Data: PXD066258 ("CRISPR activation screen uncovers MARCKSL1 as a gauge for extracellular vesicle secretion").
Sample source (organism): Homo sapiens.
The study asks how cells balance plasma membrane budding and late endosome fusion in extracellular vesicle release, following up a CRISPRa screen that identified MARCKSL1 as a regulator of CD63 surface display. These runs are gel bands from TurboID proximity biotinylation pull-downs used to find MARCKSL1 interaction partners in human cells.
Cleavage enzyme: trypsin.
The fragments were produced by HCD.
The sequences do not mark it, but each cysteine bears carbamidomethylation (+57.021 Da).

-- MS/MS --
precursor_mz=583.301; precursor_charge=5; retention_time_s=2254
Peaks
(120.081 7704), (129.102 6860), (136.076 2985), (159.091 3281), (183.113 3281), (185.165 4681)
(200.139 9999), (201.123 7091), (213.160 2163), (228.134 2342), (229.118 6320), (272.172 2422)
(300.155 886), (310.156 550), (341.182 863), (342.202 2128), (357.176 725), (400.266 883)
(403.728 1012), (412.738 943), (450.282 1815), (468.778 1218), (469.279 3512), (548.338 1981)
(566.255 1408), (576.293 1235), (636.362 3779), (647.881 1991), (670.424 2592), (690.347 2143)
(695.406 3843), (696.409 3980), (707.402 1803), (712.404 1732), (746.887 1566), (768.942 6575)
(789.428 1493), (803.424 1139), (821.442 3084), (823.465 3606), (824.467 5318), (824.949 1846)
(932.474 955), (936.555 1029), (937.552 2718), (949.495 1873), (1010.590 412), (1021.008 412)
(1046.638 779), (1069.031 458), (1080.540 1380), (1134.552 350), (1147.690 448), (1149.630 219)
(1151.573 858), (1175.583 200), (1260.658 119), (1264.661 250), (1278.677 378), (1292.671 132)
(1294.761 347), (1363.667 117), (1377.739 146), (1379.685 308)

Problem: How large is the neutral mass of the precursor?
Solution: Neutral mass = 5 × (m/z − 1.00728) = 2911.469 Da.

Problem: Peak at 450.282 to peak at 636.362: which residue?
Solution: For a gap of 186.080, the match is tryptophan (W), with residue mass 186.079.

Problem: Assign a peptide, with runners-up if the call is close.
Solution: NLEGANQHVSKELLDLAMQNAWFRK - 0.99

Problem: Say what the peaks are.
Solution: a(2)+ at 200.139, immonium F at 120.081, y(1)-H2O+ at 129.102, y(4)+ at 636.362, immonium W at 159.091, y(6)+ at 821.442, b(2)+ at 228.134, y(11)++ at 690.347, int. LLD at 342.202, y(7)+ at 949.495, y(3)+ at 450.282, y(5)+ at 707.402, y(12)++ at 746.887, y(8)+ at 1080.540, y(9)++ at 576.293, y(13)++ at 803.424, y(7)-NH3+ at 932.474, int. LEG at 300.155, y(9)+ at 1151.573, b(3)+ at 357.176, y(9)-NH3+ at 1134.552, y(11)+ at 1379.685, y(10)+ at 1264.661